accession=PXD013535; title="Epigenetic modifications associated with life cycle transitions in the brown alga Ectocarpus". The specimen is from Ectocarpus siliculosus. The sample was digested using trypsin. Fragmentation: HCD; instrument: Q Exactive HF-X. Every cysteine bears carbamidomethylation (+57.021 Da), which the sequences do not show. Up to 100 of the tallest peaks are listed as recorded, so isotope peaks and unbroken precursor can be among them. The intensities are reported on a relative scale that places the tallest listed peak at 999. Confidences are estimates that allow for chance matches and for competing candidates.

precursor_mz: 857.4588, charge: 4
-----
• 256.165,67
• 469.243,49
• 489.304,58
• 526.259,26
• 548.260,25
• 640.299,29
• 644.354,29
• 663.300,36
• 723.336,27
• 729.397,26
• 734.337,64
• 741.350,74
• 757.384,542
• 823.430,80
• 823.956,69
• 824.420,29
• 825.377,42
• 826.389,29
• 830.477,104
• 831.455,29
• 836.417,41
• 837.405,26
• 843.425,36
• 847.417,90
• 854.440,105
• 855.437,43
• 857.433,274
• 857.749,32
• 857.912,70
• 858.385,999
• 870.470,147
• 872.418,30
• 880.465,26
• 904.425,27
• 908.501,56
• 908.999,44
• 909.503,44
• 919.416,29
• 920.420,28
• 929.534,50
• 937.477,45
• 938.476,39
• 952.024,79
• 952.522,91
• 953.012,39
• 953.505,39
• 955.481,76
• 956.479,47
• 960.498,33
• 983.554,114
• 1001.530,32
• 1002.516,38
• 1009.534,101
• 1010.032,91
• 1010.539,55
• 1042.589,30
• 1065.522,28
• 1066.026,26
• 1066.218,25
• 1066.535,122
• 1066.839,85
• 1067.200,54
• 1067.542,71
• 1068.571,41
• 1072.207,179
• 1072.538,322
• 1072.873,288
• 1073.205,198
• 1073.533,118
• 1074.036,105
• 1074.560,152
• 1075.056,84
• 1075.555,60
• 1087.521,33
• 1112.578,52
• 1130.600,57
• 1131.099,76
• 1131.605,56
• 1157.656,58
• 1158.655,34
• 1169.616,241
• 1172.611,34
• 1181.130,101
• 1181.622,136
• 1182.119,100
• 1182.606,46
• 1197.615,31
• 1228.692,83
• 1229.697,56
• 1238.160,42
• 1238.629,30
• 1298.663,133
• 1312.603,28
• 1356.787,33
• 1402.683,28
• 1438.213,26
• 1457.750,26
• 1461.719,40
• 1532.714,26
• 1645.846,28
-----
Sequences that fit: {"VIPDKANNTLTIEDSGIGMTKADLVNNLGTIAK": 0.90}
Modifications: none | Calculated monoisotopic mass: 3425.8076 Da | Mass error: -0.4 ppm | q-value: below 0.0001
Labelled peaks: 489.304 = y5 | 526.259 = internal-PDKAN | 757.384 = b22+++ | 830.477 = y8 | 908.501 = y18++ | 908.999 = y18++ iso1 | 909.503 = y18++ iso2 | 929.534 = y9 | 952.024 = y19++ | 952.522 = y19++ iso1 | 1001.530 = y29+++ | 1009.534 = y20++ | 1010.032 = y20++ iso1 | 1010.539 = y20++ iso2 | 1072.207 = y31+++ | 1072.538 = y31+++ iso1 | 1072.873 = y31+++ iso2 | 1073.205 = y31+++ iso3 | 1130.600 = y22++ | 1131.099 = y22++ iso1 | 1131.605 = y22++ iso2 | 1157.656 = y11 | 1158.655 = y11 iso1 | 1172.611 = y23-NH3++ | 1181.130 = y23++ | 1181.622 = y23++ iso1 | 1182.119 = y23++ iso2 | 1228.692 = y12 | 1229.697 = y12 iso1 | 1356.787 = y13